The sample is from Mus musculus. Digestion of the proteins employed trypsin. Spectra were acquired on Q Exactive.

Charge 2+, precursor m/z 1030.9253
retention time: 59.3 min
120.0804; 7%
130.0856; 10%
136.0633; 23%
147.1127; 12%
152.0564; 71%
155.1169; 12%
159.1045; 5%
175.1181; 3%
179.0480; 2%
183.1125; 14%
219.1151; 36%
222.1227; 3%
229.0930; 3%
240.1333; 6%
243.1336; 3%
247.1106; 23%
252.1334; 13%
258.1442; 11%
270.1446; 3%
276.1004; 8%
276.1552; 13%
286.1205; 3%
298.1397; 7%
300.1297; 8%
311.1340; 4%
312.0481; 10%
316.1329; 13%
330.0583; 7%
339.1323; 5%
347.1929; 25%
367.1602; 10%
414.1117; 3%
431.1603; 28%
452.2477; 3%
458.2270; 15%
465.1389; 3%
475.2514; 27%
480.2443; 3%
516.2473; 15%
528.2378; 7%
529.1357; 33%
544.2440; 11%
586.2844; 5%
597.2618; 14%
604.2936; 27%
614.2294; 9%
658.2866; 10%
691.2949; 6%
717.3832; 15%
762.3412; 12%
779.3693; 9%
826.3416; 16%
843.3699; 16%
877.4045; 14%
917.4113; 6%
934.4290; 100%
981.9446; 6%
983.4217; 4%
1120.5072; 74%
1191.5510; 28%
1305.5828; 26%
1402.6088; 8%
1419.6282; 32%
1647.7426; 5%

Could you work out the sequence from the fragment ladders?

Precursor (2+) at m/z 1030.9253: neutral mass 2059.836 Da.

Beginning at water plus a proton (19.018), read the y ions from the C-terminus:
y1 147.1127: +128.0949 = K
y2 276.1552: +129.0425 = E
y3 347.1929: +71.0377 = A
y4 475.2514: +128.0585 = Q
y5 604.2936: +129.0422 = E
y6 717.3832: +113.0896 = L/I
y7 877.4045: +160.0213 = C(+57.02)
y8 934.4290: +57.0245 = G
y9 1120.5072: +186.0782 = W
y10 1191.5510: +71.0438 = A
y11 1305.5828: +114.0318 = N
y12 1419.6282: +114.0454 = N
y14 1647.7426: +228.1144 = a mass that would fit D + L/I, or E + V
Subtracting the last y ion from MH+: 413.10 = an unread stretch

Take a proton (1.007) as the start and read the b series from the N-terminus:
b2 247.1106: +246.1033 = a mass that would fit M(+15.99) + V
b3 414.1117: +167.0011 = S(+79.97)
b4 529.1357: +115.0240 = D

Between the cleavages of b 529.1357 and y 1419.6282, by the precursor mass: 113.09 = L/I

Putting the steps together: [246.1033]S(ph)DLNNAWGC(cam)LEQAEK. This is not a full sequence. L stands for leucine or isoleucine, which have the same mass.

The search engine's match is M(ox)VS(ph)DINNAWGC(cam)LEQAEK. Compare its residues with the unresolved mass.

M(ox)V weighs 246.104, for the gap of 246.1033.
Its calculated mass is 2059.838 Da, and the precursor gives 2059.836.

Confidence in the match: almost certain, 99%
Peak annotations:
y1	147.1127
y2	276.1552
y3	347.1929
y4	475.2514
y5	604.2936
y6	717.3832
y7	877.4045
y8	934.4290
y9	1120.5072
y10	1191.5510
y11	1305.5828
y12	1419.6282
y14	1647.7426
b2	247.1106
b3	414.1117
b4	529.1357
y1-NH3	130.0856
y2-H2O	258.1442
y4-NH3	458.2270
y5-H2O	586.2844
y8-NH3	917.4113
y12-NH3	1402.6088
b2-CH4SO	183.1125
b3-H3PO4	316.1329
b4-H3PO4	431.1603
b4-CH4SO	465.1389
b5-H3PO4	544.2440
b6-H3PO4	658.2866
b8-H3PO4	843.3699
a2	219.1151
parent-H3PO4++	981.9446
internal NN	229.0930
internal LE	243.1336
internal NNA	300.1297